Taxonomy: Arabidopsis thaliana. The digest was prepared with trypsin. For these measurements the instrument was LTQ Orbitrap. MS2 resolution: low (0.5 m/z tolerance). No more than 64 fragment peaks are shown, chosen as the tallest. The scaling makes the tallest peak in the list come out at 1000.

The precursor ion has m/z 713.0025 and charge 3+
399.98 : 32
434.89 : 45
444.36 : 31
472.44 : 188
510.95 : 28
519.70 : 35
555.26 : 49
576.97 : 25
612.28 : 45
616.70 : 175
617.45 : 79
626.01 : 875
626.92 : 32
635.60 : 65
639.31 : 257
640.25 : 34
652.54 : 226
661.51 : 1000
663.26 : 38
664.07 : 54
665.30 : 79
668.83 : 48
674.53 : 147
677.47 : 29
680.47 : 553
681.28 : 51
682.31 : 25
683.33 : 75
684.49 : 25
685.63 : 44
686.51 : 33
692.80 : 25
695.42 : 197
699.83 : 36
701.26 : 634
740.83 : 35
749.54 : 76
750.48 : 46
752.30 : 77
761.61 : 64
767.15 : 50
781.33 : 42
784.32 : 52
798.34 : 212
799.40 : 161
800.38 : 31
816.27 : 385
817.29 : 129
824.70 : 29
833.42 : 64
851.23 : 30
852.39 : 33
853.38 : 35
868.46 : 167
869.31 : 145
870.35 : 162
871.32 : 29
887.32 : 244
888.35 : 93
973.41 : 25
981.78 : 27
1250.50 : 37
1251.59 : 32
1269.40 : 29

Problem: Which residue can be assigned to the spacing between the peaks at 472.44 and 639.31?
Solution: For a gap of 166.87, the match is serine (S) with phosphorylation, with residue mass 167.00.

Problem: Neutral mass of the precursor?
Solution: With 1.00728 as the proton mass, (m/z − 1.00728) × 3 = 2135.986 Da.

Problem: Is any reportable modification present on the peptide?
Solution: Yes, specifically phosphorylation on S16.

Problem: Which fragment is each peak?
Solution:
  472.44 y4
  639.31 y5
  868.46 y7
  1250.50 y11
  626.01 y11^2
  661.51 y12^2
  761.61 y14^2
  816.27 b8
  887.32 b9
  576.97 y11-98^2
  652.54 y12-18^2
  798.34 b8-18
  870.35 b9-17
  680.47 precursor-98^3
  640.25 y5 isotope
  817.29 b8 isotope
  871.32 b9-17 isotope
  888.35 b9 isotope

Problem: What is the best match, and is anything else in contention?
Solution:
1) NGTQNTTVAPDGLTQS[Phospho]PSLR [0.99]